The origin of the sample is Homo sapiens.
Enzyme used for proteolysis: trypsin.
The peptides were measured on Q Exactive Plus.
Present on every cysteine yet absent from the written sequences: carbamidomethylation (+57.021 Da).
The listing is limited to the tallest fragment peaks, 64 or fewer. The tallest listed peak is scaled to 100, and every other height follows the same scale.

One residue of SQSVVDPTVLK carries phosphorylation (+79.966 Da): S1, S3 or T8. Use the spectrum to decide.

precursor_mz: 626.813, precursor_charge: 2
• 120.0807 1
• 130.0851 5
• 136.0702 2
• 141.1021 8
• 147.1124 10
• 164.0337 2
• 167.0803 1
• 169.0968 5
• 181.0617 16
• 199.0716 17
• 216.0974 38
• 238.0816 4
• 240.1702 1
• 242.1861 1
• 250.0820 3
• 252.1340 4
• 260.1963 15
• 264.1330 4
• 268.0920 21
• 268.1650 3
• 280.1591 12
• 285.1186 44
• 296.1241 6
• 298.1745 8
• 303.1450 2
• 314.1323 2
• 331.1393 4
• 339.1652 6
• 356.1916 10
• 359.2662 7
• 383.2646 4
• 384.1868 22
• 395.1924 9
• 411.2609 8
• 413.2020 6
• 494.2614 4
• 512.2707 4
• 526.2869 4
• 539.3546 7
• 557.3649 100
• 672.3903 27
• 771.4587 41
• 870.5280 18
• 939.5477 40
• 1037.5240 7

S3 is the site: SQS[+79.9663]VVDPTVLK. b2 at 216.0974 and y9 at 1037.5240 can be matched with the modification on S3, but not with it on S1. The modification must be on S3, not on T8, to fit y5 at 557.3649, y6 at 672.3903 and y7 at 771.4587.

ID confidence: confident
Fragment assignments: 147.1124 [y1 +K], 260.1963 [y2 +L], 359.2662 [y3 +V], 557.3649 [y5 +PT], 672.3903 [y6 +D], 771.4587 [y7 +V], 870.5280 [y8 +V], 1037.5240 [y9 +S[+79.9663]], 216.0974 [b2 +SQ], 130.0851 [y1-NH3], 242.1861 [y2-H2O], 539.3546 [y5-H2O], 939.5477 [y9-H3PO4], 199.0716 [b2-NH3], 285.1186 [b3-H3PO4], 384.1868 [b4-H3PO4], 296.1241 [int. DPT-H2O], 298.1745 [int. PTV], 314.1323 [int. DPT], 411.2609 [int. PTVL], 413.2020 [int. VDPT]